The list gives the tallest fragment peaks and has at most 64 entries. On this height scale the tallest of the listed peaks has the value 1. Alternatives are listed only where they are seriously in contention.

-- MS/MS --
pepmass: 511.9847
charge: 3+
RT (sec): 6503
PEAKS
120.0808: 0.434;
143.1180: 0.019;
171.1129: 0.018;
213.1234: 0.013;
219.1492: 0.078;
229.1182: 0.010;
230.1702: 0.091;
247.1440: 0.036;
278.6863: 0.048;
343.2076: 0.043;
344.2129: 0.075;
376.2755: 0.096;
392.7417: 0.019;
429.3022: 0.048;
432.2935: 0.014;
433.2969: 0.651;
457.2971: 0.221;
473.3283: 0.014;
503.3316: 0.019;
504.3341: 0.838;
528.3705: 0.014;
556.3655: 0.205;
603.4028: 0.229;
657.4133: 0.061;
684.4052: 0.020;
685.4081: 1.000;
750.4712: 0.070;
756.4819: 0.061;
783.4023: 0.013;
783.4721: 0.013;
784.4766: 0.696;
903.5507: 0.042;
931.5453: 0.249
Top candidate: (+229.16)-NIVEVFVAGK(+229.16)
Match probability: 99%
Modifications: a TMT 6/10/11-plex tag on the N-terminus and a TMT 6/10/11-plex tag on K10 | Elemental formula: C66[13C]8H122N14[15N]2O18 | Explained intensity: 96% | Cleavages seen: 9 of 9 | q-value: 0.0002 | Protein match: Guanine deaminase (DhpD, Q9VMY9) | Measured neutral mass: 1532.932 Da
Marked peaks:
120.0808	Imm-F
143.1180	internal VA-CO
171.1129	internal VA
219.1492	internal VF-CO
229.1182	internal VE
230.1702	cleaved tag
247.1440	internal VF
344.2129	b1
376.2755	y1
429.3022	a2
433.2969	y2
457.2971	b2
504.3341	y3
528.3705	a3
556.3655	b3
603.4028	y4
657.4133	a4
685.4081	b4
750.4712	y5
756.4819	a5
784.4766	b5
903.5507	a6
931.5453	b6

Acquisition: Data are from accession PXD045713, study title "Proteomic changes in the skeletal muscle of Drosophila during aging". The sample analysed here came from Drosophila melanogaster. The digesting enzyme was trypsin. Setup: Orbitrap Fusion, HCD.